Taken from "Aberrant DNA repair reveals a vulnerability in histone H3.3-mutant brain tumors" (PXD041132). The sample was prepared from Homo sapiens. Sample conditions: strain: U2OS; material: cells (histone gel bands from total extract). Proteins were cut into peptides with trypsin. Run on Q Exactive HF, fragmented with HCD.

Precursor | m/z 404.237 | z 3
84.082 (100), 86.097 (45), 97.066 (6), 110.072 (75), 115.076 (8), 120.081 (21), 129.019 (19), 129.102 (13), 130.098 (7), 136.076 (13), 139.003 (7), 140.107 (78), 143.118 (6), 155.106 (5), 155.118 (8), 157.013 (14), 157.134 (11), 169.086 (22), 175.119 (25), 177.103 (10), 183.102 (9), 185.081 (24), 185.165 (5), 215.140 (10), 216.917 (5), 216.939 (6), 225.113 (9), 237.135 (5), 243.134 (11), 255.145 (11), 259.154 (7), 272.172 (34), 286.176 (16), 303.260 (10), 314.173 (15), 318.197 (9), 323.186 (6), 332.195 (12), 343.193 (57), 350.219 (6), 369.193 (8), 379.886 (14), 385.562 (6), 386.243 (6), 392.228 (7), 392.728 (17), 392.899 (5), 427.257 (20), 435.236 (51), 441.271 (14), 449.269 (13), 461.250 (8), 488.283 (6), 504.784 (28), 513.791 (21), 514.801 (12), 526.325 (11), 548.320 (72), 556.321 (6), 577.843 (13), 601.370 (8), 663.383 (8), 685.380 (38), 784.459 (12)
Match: K(+56.03)ELVHLYPR 85%
Chemical formula: C57H91N15O14 | Monoisotopic mass: 1209.6870 Da | Explained intensity: 54% | Backbone bonds with an ion: 8 of 8 | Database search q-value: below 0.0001 | From protein: Serine--tRNA ligase, mitochondrial (SARS2, Q9NP81) | Protein positions: 147-155 | Precursor neutral mass: 1209.689 Da | Order not shown by the fragments: none
Explained peaks:
110.072  imm. H
548.320  y4
343.193  y5^2
435.236  y3
86.097  imm. L/I
685.380  y5
272.172  y2
504.784  y8-18^2
175.119  y1
513.791  y8^2
427.257  b3
392.728  y6^2
286.176  a2
314.173  b2
136.076  imm. Y
449.269  y7^2
332.195  b5^2
255.145  y2-17
157.134  a1
526.325  b4
243.134  EL internal
215.140  EL-28 internal
663.383  b5
323.186  b5-18^2
350.219  LVH internal
237.135  VH internal